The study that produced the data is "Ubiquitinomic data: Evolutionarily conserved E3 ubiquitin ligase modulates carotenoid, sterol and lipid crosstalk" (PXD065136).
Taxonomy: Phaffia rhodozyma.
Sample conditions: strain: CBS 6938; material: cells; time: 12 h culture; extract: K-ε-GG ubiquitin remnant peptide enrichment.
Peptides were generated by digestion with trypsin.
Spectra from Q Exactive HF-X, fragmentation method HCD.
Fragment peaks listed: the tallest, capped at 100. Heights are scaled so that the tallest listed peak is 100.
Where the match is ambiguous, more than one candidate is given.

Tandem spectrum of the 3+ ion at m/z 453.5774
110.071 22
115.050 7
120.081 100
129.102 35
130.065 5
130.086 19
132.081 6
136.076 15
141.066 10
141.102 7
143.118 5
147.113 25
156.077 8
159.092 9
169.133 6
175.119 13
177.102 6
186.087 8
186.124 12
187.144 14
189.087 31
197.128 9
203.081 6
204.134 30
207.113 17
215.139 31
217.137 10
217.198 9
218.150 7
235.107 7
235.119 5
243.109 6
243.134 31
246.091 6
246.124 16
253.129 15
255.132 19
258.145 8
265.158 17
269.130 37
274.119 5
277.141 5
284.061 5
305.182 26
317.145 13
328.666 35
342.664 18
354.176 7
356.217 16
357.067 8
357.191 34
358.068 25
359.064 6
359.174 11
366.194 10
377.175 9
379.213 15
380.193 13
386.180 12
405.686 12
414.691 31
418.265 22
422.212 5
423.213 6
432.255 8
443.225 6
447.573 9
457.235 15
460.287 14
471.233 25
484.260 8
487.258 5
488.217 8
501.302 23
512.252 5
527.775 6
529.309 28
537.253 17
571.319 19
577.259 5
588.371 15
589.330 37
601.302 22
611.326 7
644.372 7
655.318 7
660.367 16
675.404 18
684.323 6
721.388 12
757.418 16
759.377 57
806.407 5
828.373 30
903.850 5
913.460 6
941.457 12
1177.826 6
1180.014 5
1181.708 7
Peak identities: y1 +K 147.113 | y2 +G 204.134 | y3 +T 305.182 | y4 +L 418.265 | y6 +GI 588.371 | y7 +S 675.404 | b4 537.253 | b4²⁺ 269.130 | b5 +F 684.323 | b5²⁺ 342.664 | b6²⁺ +S 386.180 | b7 +G 828.373 | b7²⁺ 414.691 | b8 +I 941.457 | b8²⁺ 471.233 | b9²⁺ +L 527.775 | y1-H2O 129.102 | y1-NH3 130.086 | y2-H2O 186.124 | b2-NH3 277.141 | b6-H2O²⁺ 377.175 | b7-H2O²⁺ 405.686 | a8 913.460 | p-H2O³⁺ 447.573 | int(SGI) 258.145 | immonium H 110.071 | immonium F 120.081
Best match: HRNEFSGILTGK
How sure: 99%
Modified residues: none; Formula: C59H95N19O18; Precursor error: +0.1 ppm; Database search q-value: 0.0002; Organism: Phaffia rhodozyma; Residues whose order the peaks leave open: H1-E4